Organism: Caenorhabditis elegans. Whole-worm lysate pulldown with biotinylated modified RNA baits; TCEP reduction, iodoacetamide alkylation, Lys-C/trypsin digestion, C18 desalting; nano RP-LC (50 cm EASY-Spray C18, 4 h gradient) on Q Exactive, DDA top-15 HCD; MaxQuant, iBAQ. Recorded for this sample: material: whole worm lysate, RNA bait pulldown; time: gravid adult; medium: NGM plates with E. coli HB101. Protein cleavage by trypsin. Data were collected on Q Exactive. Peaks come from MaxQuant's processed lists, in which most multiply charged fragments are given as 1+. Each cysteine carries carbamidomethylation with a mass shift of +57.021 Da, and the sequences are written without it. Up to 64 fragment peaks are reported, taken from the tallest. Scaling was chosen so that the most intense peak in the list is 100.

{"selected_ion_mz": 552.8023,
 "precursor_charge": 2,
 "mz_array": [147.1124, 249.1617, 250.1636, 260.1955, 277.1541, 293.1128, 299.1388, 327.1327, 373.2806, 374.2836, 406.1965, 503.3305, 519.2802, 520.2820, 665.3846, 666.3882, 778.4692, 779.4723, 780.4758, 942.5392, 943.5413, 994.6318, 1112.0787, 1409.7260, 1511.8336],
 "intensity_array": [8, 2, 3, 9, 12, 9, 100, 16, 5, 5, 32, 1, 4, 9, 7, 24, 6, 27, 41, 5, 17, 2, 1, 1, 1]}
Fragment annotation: y1 +K at 147.1124, y2 +L at 260.1955, y3 +L at 373.2806, y5 +YE at 665.3846, y6 +L at 778.4692, b2 +YY at 327.1327, a2 at 299.1388, int YL at 277.1541, int YE at 293.1128, int LYE at 406.1965, int LYEL at 519.2802
Call: YYLYELLK
Est. probability: 99%
Other contenders: none close
Modifications: none | Formula: C56H81N9O14 | Precursor error: -0.2 ppm | Backbone bonds with an ion: 5 of 7 | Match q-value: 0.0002 | Protein match: Casein kinase II subunit alpha (kin-3, P18334) | Position in protein: 134-141 | Protein's organism: Caenorhabditis elegans | Measured neutral mass: 1103.590 Da | Order not shown by the fragments: Y4-E5